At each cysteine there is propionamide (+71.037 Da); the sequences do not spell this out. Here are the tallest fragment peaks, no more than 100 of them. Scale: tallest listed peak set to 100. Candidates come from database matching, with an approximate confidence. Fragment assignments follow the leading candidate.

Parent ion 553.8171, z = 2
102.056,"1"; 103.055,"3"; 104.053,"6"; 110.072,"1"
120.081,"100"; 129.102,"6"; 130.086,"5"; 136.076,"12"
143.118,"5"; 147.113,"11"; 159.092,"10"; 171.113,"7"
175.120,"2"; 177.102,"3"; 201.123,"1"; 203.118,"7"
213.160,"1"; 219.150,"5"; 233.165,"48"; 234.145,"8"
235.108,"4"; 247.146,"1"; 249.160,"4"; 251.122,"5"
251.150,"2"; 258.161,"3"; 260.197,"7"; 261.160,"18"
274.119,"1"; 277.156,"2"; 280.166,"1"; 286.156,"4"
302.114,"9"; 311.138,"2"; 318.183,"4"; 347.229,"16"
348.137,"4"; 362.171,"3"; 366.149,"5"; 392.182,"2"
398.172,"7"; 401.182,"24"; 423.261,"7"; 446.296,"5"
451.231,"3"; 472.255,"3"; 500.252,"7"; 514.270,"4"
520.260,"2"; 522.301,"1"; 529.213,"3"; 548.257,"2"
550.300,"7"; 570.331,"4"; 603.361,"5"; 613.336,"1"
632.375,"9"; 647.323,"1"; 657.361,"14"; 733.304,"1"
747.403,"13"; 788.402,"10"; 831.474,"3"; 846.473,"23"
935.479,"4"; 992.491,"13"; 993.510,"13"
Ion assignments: {"120.081": "immonium F", "129.102": "y1-18", "130.086": "y1-17", "147.113": "y1", "159.092": "immonium W", "201.123": "int(LS)", "213.160": "int(VL)", "219.150": "int(FV-28)", "233.165": "a2", "234.145": "y2", "247.146": "int(FV)", "258.161": "int(WV-28)", "261.160": "b2", "274.119": "int(DW-28)", "286.156": "int(WV)", "302.114": "int(DW)", "347.229": "y3", "362.171": "int(FVD)", "401.182": "int(VDW)", "446.296": "y4", "500.252": "int(VDWV)", "514.270": "int(DWVL)", "632.375": "y5", "747.403": "y6", "846.473": "y7"}
Peptide matches: {"LFVDWVLSK": "very high"}
Chemical formula: C55H83N11O13
Calculated monoisotopic mass: 1105.6172 Da
Precursor mass error: +2.2 ppm
Bonds covered: 7 of 8
Order not shown by the fragments: L1-F2
Probable second peptide in the scan: LGFMSFYIK, charge 2, m/z 553.29; its peaks: b2 171.113, y2 260.197, b3 318.183, y3 423.261, y4 570.331, y5 657.361, y6 788.402, y8 992.491

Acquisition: Digestion was done with trypsin. Tandem mass spectra were obtained on Q Exactive.